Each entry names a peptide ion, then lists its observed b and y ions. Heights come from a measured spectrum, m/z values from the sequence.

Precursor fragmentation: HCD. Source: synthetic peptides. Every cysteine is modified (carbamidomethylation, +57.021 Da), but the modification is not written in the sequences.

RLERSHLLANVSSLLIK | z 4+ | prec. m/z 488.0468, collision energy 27
'147.113' '3' y1
'260.197' '4' y2
'298.175' '1' b7+++
'330.718' '2' y6++
'335.870' '3' b8+++
'359.549' '5' b9+++
'373.281' '5' y3
'380.252' '2' y7++
'390.217' '5' b6++
'397.563' '16' b10+++
'430.586' '2' b11+++
'446.759' '11' b7++
'459.597' '3' b12+++
'486.365' '5' y4
'503.301' '9' b8++
'538.820' '19' b9++
'573.397' '21' y5
'595.841' '100' b10++
'645.375' '15' b11++
'660.429' '35' y6
'688.891' '1' b12++
'759.497' '4' y7
'873.540' '2' y8

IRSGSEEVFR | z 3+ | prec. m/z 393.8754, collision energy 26
'175.119' '29' y1
'207.627' '1' b4++
'211.132' '10' y3++
'251.143' '4' b5++
'270.192' '9' b2
'315.664' '8' b6++
'322.187' '100' y2
'357.224' '2' b3
'380.185' '7' b7++
'414.246' '25' b4
'421.256' '95' y3
'501.278' '50' b5
'533.767' '7' y9++
'550.298' '61' y4
'630.321' '49' b6
'679.341' '5' y5
'759.363' '29' b7

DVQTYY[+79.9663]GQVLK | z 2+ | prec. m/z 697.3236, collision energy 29
'147.113' '14' y1
'215.103' '28' b2
'260.197' '17' y2
'343.161' '22' b3
'359.265' '7' y3
'444.209' '11' b4
'475.723' '20' y7++
'487.324' '3' y4
'526.247' '4' y8++
'544.345' '19' y5
'590.276' '10' y9++
'787.375' '44' y6
'950.438' '55' y7
'1051.486' '100' y8
'1134.450' '1' b9
'1179.545' '2' y9

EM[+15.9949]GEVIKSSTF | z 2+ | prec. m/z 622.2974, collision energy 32
'166.086' '70' y1
'267.134' '39' y2
'277.085' '28' b2
'334.107' '11' b3
'441.198' '4' y4
'463.149' '9' b4
'562.218' '8' b5
'569.293' '100' y5
'675.302' '8' b6
'682.377' '82' y6
'781.445' '45' y7
'910.488' '7' y8
'967.509' '60' y9

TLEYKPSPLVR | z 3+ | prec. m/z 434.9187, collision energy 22
'175.119' '1' y1
'215.139' '24' b2
'242.666' '3' y4++
'334.708' '2' y6++
'344.182' '2' b3
'387.271' '1' y3
'398.756' '8' y7++
'480.287' '14' y8++
'484.324' '5' y4
'544.809' '100' y9++
'571.356' '2' y5
'601.351' '21' y10++
'668.409' '36' y6
'796.504' '2' y7